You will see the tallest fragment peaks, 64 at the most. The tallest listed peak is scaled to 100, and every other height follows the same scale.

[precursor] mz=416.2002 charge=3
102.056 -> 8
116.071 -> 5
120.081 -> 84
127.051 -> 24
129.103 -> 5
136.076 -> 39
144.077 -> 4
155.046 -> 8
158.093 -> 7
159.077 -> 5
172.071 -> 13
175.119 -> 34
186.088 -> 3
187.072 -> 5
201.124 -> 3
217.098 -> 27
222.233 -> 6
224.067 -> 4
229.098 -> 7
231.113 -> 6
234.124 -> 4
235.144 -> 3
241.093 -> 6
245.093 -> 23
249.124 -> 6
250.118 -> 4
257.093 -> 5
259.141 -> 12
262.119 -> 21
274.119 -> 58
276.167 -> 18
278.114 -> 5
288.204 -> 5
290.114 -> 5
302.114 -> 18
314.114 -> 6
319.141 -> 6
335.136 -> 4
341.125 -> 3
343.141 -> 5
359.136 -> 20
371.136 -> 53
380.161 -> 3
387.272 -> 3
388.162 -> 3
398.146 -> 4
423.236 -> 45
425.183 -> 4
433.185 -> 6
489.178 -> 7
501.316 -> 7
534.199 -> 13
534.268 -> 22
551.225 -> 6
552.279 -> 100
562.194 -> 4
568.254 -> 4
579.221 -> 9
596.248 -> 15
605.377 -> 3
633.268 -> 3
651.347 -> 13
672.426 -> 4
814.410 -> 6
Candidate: GNFNYVEFTR
ID confidence: confident
PTMs: none
Theoretical neutral mass: 1245.5778 Da
Mass error: +0.7 ppm
Share of listed intensity explained: 60%
Bonds covered: 8 of 9
Taxon: Homo sapiens
Explained peaks: 102.06 = imm. E, 120.08 = imm. F, 136.08 = imm. Y, 144.08 = a2, 155.05 = b2-NH3, 158.09 = y1-NH3, 172.07 = b2, 175.12 = y1, 231.11 = FT-H2O internal, 234.12 = NF-CO internal, 249.12 = FT internal, 250.12 = NY-CO internal, 259.14 = y2-NH3, 262.12 = NF internal, 276.17 = y2, 278.11 = NY internal, 302.11 = b3-NH3, 319.14 = b3, 423.24 = y3, 425.18 = FNY internal, 433.19 = b4, 534.27 = y4-H2O, 552.28 = y4, 568.25 = a5, 579.22 = b5-NH3, 596.25 = b5, 651.35 = y5, 814.41 = y6

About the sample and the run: This sample is of Homo sapiens origin. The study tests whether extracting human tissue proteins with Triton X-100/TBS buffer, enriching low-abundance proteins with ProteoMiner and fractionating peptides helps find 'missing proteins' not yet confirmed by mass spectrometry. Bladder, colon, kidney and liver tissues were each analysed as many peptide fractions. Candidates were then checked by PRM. Sample details: material: kidney tissue; method: LC-MS/MS, Q Exactive HF. The protease used was trypsin. Fragmentation | HCD.